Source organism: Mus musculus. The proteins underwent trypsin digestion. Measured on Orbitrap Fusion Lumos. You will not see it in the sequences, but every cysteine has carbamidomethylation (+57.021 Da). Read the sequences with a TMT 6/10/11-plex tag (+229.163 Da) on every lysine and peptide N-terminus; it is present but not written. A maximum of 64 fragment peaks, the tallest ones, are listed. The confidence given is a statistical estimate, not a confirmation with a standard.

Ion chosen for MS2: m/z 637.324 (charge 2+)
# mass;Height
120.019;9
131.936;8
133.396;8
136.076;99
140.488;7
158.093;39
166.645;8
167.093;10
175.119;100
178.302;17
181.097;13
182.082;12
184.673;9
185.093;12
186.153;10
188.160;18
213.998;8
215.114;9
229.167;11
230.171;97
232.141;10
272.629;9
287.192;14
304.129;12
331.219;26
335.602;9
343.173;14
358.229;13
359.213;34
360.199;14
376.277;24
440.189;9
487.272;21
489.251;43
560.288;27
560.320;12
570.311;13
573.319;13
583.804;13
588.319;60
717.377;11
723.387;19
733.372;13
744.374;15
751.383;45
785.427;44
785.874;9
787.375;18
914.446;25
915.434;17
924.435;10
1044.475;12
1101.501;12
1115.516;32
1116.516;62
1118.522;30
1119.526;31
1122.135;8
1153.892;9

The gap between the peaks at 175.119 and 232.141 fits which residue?
The peaks are 57.022 apart, matching glycine (G) with residue mass 57.021.

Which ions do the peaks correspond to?
175.119 → y1
232.141 → y2
360.199 → y3
787.375 → y6
915.434 → y7
359.213 → b1
487.272 → b2
588.319 → b3
751.383 → b4
914.446 → b5
158.093 → y1-NH3
215.114 → y2-NH3
343.173 → y3-NH3
570.311 → b3-H2O
733.372 → b4-H2O
331.219 → a1
560.320 → a3
723.387 → a4
136.076 → Y immonium
230.171 → cleaved tag

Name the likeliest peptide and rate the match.
1. EQTYYQGR | 99%

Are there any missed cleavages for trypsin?
There are none.

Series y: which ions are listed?
y1, y2, y3, y6 and y7.